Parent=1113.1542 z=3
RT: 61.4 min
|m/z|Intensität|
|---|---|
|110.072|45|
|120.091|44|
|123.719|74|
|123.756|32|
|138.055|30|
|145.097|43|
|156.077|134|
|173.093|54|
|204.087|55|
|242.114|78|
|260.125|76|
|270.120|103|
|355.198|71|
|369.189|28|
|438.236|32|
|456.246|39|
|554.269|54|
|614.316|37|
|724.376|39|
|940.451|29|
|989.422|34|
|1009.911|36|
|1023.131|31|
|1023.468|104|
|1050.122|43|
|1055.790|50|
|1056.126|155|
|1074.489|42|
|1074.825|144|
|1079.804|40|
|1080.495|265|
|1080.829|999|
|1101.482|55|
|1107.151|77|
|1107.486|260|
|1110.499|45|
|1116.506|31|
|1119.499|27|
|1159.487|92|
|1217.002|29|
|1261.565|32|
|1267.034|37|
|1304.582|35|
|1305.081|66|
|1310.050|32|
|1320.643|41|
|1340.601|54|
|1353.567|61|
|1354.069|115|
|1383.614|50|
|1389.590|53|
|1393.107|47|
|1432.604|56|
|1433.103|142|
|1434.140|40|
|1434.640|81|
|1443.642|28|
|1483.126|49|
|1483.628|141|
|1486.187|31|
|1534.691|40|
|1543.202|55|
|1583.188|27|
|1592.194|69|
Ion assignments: [(156.077, "y1"), (270.120, "y2"), (369.189, "y3"), (554.269, "y5"), (724.376, "y7"), (940.451, "y9"), (1159.487, "y21(2+)"), (1217.002, "y22(2+)"), (1310.050, "y24(2+)"), (1353.567, "y25(2+)"), (1432.604, "y27(2+)"), (1483.126, "y28(2+)"), (1583.188, "y30(2+)"), (1055.790, "y30(3+)"), (173.093, "b2"), (260.125, "b3"), (1320.643, "b14"), (1110.499, "y21-H3PO4(2+)"), (1304.582, "y25-H3PO4(2+)"), (1434.140, "y28-H3PO4(2+)"), (242.114, "b3-H2O"), (355.198, "b4-H2O"), (456.246, "b5-H2O"), (614.316, "b7-H2O"), (145.097, "a2"), (1080.495, "prec-H3PO4(3+)"), (1107.151, "prec-H2O(3+)"), (1107.486, "prec-NH3(3+)"), (110.072, "immonium H"), (1056.126, "y30(3+) M+1"), (1305.081, "y25-H3PO4(2+) M+1"), (1354.069, "y25(2+) M+1"), (1433.103, "y27(2+) M+1"), (1434.640, "y28-H3PO4(2+) M+1"), (1483.628, "y28(2+) M+1")]
Candidates, best first:
#1 TASLTSASSVDGSRPQAC[Carbamidomethyl]THS[Phospho]ESSEGLGQVNH (35%)
#2 TASLTSASSVDGSRPQAC[Carbamidomethyl]THSES[Phospho]SEGLGQVNH (35%)
#3 TASLTSASSVDGSRPQAC[Carbamidomethyl]T[Phospho]HSESSEGLGQVNH (15%)
Positional isomers that this scan does not fully resolve.
Observed mass: 3336.441 Da

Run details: The origin of the sample is Homo sapiens. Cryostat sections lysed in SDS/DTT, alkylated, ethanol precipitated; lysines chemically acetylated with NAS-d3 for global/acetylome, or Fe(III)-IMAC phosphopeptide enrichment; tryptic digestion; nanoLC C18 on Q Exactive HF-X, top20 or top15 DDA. Digestion enzyme: trypsin. Fragmentation was carried out by HCD.